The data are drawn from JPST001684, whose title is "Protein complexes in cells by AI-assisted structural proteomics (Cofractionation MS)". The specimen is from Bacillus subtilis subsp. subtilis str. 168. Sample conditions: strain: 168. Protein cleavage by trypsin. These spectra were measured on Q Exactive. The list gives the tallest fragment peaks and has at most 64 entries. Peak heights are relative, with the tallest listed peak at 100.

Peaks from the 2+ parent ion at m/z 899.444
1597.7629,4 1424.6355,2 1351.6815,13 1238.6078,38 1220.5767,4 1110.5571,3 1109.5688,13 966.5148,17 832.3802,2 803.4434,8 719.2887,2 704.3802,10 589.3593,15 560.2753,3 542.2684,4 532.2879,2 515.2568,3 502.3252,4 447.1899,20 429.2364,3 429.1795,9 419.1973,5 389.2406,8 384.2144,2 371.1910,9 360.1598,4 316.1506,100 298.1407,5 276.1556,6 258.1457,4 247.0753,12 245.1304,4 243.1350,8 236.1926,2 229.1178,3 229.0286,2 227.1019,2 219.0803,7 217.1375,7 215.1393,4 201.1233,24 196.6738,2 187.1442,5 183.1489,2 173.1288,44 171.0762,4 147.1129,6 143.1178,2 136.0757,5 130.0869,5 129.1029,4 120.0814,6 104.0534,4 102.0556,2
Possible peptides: {"SLDMIEE(me)YVDSILEK": "very likely, 90%"}
Modified residues: methylation on E7
Theoretical neutral mass: 1796.8754 Da
Intensity explained: 89%
Bond coverage: 13 of 14
From protein: Agmatinase (speB, P70999)
Location: 87-101
Organism: Bacillus subtilis
Neutral mass: 1796.873 Da
Peak assignments: 316.1506 b3; 173.1288 a2; 1238.6078 y10; 201.1233 b2; 447.1899 b4; 966.5148 y8; 589.3593 y5; 1109.5688 y9; 1351.6815 y11; 247.0753 DM internal; 704.3802 y6; 429.1795 b4-18; 803.4434 y7; 389.2406 y3; 243.1350 IE internal; 219.0803 DM-28 internal; 217.1375 MI-28 internal; 276.1556 y2; 147.1129 y1; 298.1407 b3-18; 130.0869 y1-17; 136.0757 imm Y; 419.1973 a4; 502.3252 y4; 129.1029 y1-18; 258.1457 y2-18; 360.1598 LDM internal; 104.0534 imm M; 245.1304 MI internal; 215.1393 IE-28 internal; 542.2684 b5-18; 1597.7629 y13; 229.1178 LD internal; 560.2753 b5; 429.2364 DSIL internal; 832.3802 b7; 102.0556 imm E